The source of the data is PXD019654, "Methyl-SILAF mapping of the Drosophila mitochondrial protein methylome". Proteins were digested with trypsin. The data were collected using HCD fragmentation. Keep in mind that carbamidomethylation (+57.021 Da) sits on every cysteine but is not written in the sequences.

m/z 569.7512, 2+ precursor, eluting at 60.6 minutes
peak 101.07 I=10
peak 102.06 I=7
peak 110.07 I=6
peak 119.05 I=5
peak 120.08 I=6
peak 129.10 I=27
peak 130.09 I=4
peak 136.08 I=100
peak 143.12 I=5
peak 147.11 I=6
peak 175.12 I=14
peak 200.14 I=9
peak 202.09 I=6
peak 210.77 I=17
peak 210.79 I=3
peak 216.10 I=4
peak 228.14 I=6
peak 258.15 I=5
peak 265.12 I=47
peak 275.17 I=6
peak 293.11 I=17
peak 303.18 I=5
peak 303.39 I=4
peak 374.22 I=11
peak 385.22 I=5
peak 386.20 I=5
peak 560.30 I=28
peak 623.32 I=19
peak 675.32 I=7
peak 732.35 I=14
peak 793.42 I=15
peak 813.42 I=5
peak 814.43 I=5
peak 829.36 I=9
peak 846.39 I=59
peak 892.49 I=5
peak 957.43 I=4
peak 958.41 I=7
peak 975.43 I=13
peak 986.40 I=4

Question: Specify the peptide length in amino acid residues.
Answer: Peptide length = 9 residues.

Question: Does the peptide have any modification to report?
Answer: No, nothing to report.

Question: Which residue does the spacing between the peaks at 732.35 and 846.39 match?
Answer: Gap 114.04: asparagine (N), residue mass 114.04.

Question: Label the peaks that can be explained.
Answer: 175.12 is y1; 303.18 is y2; 374.22 is y3; 560.30 is y4; 675.32 is y5; 732.35 is y6; 846.39 is y7; 975.43 is y8; 293.11 is b2; 829.36 is y7-NH3; 957.43 is y8-H2O; 958.41 is y8-NH3; 265.12 is a2; 101.07 is imm. Q; 102.06 is imm. E; 136.08 is imm. Y

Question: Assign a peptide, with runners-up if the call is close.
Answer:
1. YENGDWAQR 99%
Likely also present: AKVNNASQVGLGYQQK, 3+, precursor 568.98. Ions: 147.11 is y1; 200.14 is b2; 275.17 is y2; 623.32 is y5; 793.42 is y7; 813.42 is b8; 892.49 is y8